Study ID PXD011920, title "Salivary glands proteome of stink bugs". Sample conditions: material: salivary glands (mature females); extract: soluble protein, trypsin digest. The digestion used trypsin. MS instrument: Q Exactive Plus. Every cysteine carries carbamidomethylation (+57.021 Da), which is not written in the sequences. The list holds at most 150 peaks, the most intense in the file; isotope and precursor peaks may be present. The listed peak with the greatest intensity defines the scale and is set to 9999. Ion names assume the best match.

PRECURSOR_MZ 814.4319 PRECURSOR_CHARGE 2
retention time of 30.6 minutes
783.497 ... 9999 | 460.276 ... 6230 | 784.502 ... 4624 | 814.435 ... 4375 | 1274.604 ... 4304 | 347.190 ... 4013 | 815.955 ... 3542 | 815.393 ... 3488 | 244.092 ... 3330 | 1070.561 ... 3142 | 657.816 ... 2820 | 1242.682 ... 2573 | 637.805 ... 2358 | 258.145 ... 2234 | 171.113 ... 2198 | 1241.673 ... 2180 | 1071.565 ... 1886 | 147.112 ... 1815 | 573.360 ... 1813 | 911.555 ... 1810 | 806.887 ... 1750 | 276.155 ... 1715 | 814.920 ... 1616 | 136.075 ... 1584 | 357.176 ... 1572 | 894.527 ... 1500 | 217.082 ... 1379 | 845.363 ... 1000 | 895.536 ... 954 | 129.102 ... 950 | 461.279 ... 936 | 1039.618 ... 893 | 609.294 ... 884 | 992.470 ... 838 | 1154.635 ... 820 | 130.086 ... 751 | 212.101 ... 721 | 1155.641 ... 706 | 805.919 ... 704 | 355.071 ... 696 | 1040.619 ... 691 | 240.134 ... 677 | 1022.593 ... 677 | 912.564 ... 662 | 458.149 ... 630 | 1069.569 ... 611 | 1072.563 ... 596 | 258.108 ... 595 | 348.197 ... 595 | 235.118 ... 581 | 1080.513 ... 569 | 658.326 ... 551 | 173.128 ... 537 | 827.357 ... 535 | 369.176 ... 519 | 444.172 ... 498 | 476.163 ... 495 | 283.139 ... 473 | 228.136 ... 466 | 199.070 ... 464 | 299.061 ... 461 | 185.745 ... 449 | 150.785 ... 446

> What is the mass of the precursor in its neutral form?
Computed: 1626.849 Da. Method: (m/z − 1.00728) × 2.

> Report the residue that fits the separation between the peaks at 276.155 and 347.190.
The match is alanine (A): gap 71.035, residue mass 71.037.

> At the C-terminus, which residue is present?
It is lysine (K).

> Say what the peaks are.
147.112 y1, 276.155 y2, 347.190 y3, 460.276 y4, 573.360 y5, 783.497 y7, 911.555 y8, 1039.618 y9, 1154.635 y10, 1241.673 y11, 171.113 b2, 258.145 b3, 845.363 b8, 129.102 y1-H2O, 130.086 y1-NH3, 894.527 y8-NH3, 1022.593 y9-NH3, 240.134 b3-H2O, 369.176 b4-H2O, 827.357 b8-H2O, 805.919 precursor-NH3(2+), 814.435 precursor(2+), 199.070 SE-H2O internal, 217.082 SE internal, 244.092 DQ internal, 348.197 y3 isotope, 461.279 y4 isotope, 784.502 y7 isotope, 895.536 y8-NH3 isotope, 912.564 y8 isotope, 1040.619 y9 isotope, 1155.641 y10 isotope, 1242.682 y11 isotope

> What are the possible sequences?
IGSESDQQPLILAEK
Est. probability: 99%

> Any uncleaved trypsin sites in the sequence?
None.